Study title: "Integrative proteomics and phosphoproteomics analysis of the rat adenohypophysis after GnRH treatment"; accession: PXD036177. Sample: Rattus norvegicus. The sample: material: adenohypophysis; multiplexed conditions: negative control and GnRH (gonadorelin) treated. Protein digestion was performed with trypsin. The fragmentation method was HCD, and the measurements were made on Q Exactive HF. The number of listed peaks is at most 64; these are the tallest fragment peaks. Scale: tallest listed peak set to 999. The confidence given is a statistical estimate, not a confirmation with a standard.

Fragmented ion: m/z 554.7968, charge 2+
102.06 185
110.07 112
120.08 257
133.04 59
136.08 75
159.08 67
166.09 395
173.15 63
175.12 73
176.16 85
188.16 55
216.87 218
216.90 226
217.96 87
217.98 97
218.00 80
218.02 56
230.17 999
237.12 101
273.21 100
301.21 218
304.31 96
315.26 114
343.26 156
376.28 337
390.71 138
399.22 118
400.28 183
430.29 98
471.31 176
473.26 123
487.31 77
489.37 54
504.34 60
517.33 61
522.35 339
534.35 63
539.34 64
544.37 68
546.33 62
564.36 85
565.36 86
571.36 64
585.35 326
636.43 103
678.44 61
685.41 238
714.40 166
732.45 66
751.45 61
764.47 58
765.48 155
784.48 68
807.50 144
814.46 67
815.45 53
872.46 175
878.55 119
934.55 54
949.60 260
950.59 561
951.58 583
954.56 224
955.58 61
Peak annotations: 166.09 y1 | 237.12 y2 | 301.21 b1 | 400.28 b2 | 471.31 b3 | 585.35 b4 | 714.40 b5 | 815.45 b6 | 872.46 b7 | 273.21 a1 | 102.06 immonium E | 120.08 immonium F | 230.17 intact tag
Peptide: [TMT6plex]-AVANETGAF
Estimated confidence: very strong
Modifications: a TMT 6/10/11-plex tag on the N-terminus; Protein match: Transitional endoplasmic reticulum ATPase (Vcp, P46462); Species: Rattus norvegicus; Measured neutral mass: 1107.579 Da; Cleavage: one end was not made by the enzyme